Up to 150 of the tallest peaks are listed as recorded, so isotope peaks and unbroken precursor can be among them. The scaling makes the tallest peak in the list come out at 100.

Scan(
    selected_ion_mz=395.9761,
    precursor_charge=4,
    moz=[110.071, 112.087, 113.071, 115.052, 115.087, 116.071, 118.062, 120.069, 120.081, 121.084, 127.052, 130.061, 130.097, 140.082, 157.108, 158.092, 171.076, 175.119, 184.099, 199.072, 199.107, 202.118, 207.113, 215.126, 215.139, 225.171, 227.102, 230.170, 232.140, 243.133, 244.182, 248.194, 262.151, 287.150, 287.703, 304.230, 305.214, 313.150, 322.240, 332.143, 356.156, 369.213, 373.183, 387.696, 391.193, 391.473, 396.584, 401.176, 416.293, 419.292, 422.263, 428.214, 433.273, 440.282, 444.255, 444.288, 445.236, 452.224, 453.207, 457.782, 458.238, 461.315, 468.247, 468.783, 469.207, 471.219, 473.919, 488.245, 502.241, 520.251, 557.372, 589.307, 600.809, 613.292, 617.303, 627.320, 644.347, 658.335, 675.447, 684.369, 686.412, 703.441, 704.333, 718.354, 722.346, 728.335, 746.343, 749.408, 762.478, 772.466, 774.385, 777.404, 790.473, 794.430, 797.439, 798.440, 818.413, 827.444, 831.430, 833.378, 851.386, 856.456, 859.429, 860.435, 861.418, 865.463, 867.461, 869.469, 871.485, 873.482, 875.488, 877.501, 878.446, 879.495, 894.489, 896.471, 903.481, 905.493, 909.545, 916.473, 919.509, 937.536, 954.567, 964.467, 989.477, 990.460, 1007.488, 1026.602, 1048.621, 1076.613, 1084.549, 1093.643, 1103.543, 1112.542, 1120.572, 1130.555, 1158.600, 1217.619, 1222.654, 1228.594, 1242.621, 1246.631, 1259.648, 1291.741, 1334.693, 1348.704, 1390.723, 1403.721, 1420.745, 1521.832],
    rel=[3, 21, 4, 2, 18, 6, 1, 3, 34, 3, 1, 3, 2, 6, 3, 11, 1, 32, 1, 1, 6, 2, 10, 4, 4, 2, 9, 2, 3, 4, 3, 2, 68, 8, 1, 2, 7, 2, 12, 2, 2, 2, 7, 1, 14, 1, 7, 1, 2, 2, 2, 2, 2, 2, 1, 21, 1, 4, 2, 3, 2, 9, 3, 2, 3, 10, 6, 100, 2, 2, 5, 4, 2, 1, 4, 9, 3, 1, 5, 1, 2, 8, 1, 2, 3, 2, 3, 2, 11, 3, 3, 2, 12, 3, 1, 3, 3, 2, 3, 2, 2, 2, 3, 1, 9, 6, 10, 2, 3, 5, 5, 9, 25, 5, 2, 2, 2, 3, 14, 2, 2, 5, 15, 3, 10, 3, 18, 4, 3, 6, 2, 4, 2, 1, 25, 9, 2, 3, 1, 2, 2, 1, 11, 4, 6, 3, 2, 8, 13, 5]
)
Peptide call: (tmtpro)-RLESFRPESR
Confidence in the match: 99%
Close rivals: none found
Explained intensity: 57%; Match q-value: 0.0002; Protein: Paladin (Pald1, P70261); Protein's organism: Mus musculus; Precursor neutral mass: 1579.875 Da
Fragment assignments:
R-NH3 immonium: 112.087
F immonium: 120.081
F immonium 13C: 121.084
y(1)-H2O+: 157.108
y(1)-NH3+: 158.092
y(1)+: 175.119
int(PE-CO): 199.107
int(LE-CO): 215.139
int(PE): 227.102
int(LE): 243.133
y(2)+: 262.151
b(2)++: 287.703
tag ion: 305.214
y(3)-H2O+: 373.183
y(6)-NH3++: 387.696
y(3)+: 391.193
p-H2O++++: 391.473
b(1)+: 461.315
y(4)-NH3+: 471.219
y(4)+: 488.245
int(ESFR): 520.251
b(2)-NH3+: 557.372
y(5)-NH3+: 627.320
y(5)+: 644.347
a(3)+: 675.447
b(3)-NH3+: 686.412
b(3)+: 703.441
a(4)+: 762.478
b(4)-H2O+: 772.466
y(6)-NH3+: 774.385
b(4)+: 790.473
y(7)-NH3+: 861.418
y(7)+: 878.446
a(5)+: 909.545
b(5)+: 937.536
y(8)-H2O+: 989.477
y(8)-NH3+: 990.460
y(8)+: 1007.488
b(6)-NH3+: 1076.613
b(6)+: 1093.643
y(9)-NH3+: 1103.543
y(9)+: 1120.572

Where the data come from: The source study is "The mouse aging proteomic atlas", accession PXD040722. Species of origin: Mus musculus. Sample conditions: strain: C57BL/6J; genotype: wild type; mixed in run: ages 6, 15, 24 and 30 months. Protein digestion was performed with trypsin. Acquired on Orbitrap Fusion Lumos.